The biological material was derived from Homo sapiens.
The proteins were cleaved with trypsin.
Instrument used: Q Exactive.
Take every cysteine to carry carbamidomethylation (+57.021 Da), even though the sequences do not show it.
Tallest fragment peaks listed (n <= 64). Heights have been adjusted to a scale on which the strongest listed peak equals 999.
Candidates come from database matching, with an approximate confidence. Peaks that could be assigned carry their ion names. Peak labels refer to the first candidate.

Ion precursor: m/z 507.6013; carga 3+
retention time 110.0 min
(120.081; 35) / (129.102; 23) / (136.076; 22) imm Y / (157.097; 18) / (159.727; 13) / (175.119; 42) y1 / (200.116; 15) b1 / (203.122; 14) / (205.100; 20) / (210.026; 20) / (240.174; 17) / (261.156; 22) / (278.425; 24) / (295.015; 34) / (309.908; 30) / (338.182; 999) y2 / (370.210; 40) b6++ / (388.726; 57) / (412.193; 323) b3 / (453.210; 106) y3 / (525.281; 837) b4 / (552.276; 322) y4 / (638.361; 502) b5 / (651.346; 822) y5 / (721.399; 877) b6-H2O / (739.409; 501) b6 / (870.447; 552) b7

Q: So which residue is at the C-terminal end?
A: Arginine (R).

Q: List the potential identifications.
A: (+43.01)-RPDLLTMVVDYR
Confidence: highly likely, 85%

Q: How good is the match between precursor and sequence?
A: Against the calculated m/z of 507.6012, the error is +0.2 ppm.